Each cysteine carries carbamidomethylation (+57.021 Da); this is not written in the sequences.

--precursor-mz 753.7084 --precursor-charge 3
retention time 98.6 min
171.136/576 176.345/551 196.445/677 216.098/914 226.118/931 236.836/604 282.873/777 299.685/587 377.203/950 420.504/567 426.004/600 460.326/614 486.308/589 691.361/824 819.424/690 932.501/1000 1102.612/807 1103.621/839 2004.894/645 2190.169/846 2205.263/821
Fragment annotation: {"y3 +TEK": 377.203, "y6 +NSL": 691.361, "y7 +Q": 819.424, "y8 +L": 932.501, "y10 +GL": 1102.612, "b2 +NT": 216.098, "y10 13C": 1103.621}
Candidate: NTPQSDNSAELGLLQNSLTEK
Match probability: 90%
Chemical formula: C93H155N27O38
Monoisotopic mass: 2258.1026 Da
Precursor error: +0.3 ppm
Backbone bonds with an ion: 6 of 20
Source protein: Ribosome binding protein 1a (RRBP1, A0A671YV38)
Residues: 710-730
Observed mass: 2258.103 Da
Order not fixed by the main ion series: N1-T2, P3-L11, G12-L13, N16-L18, T19-K21

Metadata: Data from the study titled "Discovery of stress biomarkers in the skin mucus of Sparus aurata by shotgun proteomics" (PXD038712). Species of origin: Sparus aurata. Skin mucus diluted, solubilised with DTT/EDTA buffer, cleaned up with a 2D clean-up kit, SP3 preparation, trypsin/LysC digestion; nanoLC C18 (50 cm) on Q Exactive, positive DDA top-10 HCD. Conditions of this sample: material: skin mucus; treatment: hypoxia. Proteolysis was carried out with trypsin. Instrument: Q Exactive.